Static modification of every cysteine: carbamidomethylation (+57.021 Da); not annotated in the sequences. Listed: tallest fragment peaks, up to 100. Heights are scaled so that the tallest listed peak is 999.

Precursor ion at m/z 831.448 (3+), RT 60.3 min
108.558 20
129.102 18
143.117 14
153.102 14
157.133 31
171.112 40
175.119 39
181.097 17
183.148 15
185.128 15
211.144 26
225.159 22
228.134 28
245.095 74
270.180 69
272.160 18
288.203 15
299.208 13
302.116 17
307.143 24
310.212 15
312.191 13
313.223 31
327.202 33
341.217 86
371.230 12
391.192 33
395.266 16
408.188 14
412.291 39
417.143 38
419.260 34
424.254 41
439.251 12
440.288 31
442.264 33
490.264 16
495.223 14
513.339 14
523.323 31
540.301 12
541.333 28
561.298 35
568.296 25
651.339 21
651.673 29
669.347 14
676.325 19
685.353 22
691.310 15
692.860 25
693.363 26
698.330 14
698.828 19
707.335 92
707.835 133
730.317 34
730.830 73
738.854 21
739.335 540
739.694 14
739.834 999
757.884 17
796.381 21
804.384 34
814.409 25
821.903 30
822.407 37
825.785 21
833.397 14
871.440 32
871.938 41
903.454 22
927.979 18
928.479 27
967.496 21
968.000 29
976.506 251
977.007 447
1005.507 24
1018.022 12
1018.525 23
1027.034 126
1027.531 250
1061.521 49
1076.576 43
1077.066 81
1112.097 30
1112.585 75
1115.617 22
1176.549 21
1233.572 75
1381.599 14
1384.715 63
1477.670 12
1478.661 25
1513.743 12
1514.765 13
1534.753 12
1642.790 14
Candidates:
- LGVAVTPLVEEPGDTQRPVDKSGK (confidence 99%)
Molecular formula: C108H182N30O37
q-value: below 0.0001
Stretches of unproven order: L1-G2, P12-D14, T15-D20, K21-K24
Identified fragments:
y18++ M+1: 977.007
y18++: 976.506
y19++ M+1: 1027.531
y19++: 1027.034
b4: 341.217
b3: 270.180
y13: 1384.715
y16++ M+1: 871.938
b2: 171.112
a5: 412.291
y15++ M+1: 822.407
y4: 419.260
int(GVAV): 327.202
y16++: 871.440
b6-H2O: 523.323
b5: 440.288
a4: 313.223
y15++: 821.903
y18-NH3++: 968.000
b6: 541.333
int(GVA): 228.134
y17++ M+1: 928.479
y13++ M+1: 693.363
y13++: 692.860
int(PLVEE): 568.296
y19-H2O++ M+1: 1018.525
y10: 1115.617
y18-H2O++: 967.496
int(AVT): 272.160
y17++: 927.979
y1-H2O: 129.102
int(PLV): 310.212
a2: 143.117
y15: 1642.790
a6: 513.339
b2-H2O: 153.102
int(TPL): 312.191
int(PLVE): 439.251
y14: 1513.743
y19-H2O++: 1018.022
int(VAVT): 371.230
Probable second peptide in the scan: ALPM(ox)GNGTVQDAVTDR [z=2] - y1 175.119, b2 185.128, y3 391.192, y4 490.264, y5 561.298, y6 676.325, y7 804.384, y8 903.454, y10 1061.521

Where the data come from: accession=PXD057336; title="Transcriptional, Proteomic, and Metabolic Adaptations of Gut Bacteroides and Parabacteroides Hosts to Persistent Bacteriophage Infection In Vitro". For digestion, trypsin was used. The peptide ions were fragmented by HCD; the mass spectrometer was Orbitrap Exploris 480.